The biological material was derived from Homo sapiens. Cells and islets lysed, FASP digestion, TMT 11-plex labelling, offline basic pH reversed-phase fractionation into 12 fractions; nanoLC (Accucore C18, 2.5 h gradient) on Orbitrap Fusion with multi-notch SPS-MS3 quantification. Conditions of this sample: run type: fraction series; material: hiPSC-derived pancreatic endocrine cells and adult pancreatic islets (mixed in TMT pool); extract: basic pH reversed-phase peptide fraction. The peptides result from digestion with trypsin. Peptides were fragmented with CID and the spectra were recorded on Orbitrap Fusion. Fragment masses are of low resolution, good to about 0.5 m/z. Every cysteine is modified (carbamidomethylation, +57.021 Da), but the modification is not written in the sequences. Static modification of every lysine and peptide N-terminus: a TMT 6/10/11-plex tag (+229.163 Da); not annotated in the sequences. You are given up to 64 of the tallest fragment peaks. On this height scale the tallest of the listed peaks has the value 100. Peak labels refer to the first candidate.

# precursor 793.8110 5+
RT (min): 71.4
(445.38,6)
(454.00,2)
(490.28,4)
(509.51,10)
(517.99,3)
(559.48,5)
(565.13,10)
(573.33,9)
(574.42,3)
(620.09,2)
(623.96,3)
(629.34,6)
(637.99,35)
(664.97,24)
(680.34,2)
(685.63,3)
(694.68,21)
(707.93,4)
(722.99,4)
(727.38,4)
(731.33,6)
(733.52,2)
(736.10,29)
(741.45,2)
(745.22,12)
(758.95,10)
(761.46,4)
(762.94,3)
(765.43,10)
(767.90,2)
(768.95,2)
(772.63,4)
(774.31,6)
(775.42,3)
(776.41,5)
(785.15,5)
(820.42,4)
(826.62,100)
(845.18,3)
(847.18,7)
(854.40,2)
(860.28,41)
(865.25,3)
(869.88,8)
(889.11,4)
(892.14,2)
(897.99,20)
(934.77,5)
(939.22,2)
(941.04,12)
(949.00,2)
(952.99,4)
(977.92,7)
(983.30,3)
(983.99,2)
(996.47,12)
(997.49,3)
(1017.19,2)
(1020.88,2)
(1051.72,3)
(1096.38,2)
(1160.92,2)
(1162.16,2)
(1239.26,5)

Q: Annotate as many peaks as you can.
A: 490.28 b2; 509.51 b6^2; 573.33 b7^2; 637.99 b8^2; 694.68 b9^2; 745.22 b10^2; 765.43 y14^3; 774.31 b4; 775.42 b4+i; 826.62 y16^3; 860.28 y17^3; 897.99 y18^3; 941.04 y19^3; 996.47 y11^2; 1239.26 y16^2

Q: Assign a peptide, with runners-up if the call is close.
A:
1. MEFHDQQELTPSTAEPSDQKEKESEK	0.99

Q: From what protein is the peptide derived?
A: Microtubule-associated protein 2 (MAP2, P11137), residues 159 to 184.

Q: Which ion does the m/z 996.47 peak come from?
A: m/z 996.47: y11^2, the last 11 residues (PSDQKEKESEK), charge 2+.